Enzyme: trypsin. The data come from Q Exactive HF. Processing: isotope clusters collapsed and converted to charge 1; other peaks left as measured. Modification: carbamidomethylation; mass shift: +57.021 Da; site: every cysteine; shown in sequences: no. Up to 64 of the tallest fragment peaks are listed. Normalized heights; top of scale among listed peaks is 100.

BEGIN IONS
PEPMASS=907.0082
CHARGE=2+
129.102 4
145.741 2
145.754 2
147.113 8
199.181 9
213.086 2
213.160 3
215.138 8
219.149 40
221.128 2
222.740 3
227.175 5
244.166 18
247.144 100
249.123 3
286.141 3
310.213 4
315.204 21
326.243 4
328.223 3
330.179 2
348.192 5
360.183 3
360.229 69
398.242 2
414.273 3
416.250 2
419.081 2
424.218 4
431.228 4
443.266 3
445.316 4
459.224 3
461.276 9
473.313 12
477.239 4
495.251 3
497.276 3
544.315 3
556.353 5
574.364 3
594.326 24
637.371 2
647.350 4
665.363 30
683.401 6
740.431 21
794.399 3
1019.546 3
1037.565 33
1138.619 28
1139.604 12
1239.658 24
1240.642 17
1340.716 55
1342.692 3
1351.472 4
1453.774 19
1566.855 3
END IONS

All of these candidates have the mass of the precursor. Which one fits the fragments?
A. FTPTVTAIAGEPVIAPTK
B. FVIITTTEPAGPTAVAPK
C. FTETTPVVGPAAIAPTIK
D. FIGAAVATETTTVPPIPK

The answer is B. Ion matches (b and y): 4 for A, 16 for B, 2 for C and 2 for D.

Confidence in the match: 0.99
Ions assigned: 147.113 is y1, 244.166 is y2, 315.204 is y3, 414.273 is y4, 683.401 is y7, 740.431 is y8, 1037.565 is y11, 1138.619 is y12, 1239.658 is y13, 1340.716 is y14, 1453.774 is y15, 1566.855 is y16, 247.144 is b2, 360.229 is b3, 473.313 is b4, 574.364 is b5, 129.102 is y1-H2O, 1019.546 is y11-H2O, 556.353 is b5-H2O, 219.149 is a2, 445.316 is a4, 199.181 is int. II-CO, 213.160 is int. VI, 215.138 is int. IT, 227.175 is int. II, 310.213 is int. IIT-H2O, 326.243 is int. VII, 328.223 is int. IIT, 424.218 is int. PAGPT